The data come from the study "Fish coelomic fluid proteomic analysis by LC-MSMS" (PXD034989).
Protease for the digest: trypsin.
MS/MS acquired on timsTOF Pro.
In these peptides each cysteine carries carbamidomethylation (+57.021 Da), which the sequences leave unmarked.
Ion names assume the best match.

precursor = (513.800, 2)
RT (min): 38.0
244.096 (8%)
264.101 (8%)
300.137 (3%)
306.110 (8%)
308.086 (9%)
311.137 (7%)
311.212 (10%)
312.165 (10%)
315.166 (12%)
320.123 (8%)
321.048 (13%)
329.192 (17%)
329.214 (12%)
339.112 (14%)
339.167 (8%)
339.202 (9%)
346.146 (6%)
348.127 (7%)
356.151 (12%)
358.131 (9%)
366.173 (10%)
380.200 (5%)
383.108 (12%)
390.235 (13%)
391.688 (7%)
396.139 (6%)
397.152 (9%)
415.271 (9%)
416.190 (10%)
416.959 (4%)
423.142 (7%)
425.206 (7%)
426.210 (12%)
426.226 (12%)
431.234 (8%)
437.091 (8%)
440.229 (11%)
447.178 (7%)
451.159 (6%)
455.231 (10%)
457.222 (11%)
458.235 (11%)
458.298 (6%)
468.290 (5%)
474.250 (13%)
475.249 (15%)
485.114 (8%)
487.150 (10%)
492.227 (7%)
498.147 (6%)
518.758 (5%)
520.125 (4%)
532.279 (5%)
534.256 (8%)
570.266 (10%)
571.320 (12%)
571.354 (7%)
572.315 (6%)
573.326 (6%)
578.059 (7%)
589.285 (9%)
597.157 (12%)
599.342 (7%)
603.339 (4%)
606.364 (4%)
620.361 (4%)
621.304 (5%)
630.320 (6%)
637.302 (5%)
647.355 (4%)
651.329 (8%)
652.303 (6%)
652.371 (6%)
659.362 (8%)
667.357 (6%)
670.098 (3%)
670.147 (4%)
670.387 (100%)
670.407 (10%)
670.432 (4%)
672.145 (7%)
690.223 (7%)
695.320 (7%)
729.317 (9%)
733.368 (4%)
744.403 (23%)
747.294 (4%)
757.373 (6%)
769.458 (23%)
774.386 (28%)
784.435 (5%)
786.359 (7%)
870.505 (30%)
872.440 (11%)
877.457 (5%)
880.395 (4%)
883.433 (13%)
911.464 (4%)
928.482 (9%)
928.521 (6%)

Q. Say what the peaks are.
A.
  329.19 y3 +PGR
  458.24 y4 +E
  571.32 y5 +I
  670.39 y6 +V
  769.46 y7 +V
  870.51 y8 +T
  312.17 y3-NH3
  440.23 y4-H2O
  652.37 y6-H2O
  339.20 b4-H2O

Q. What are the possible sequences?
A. GVTVVIEPGR, probability 99%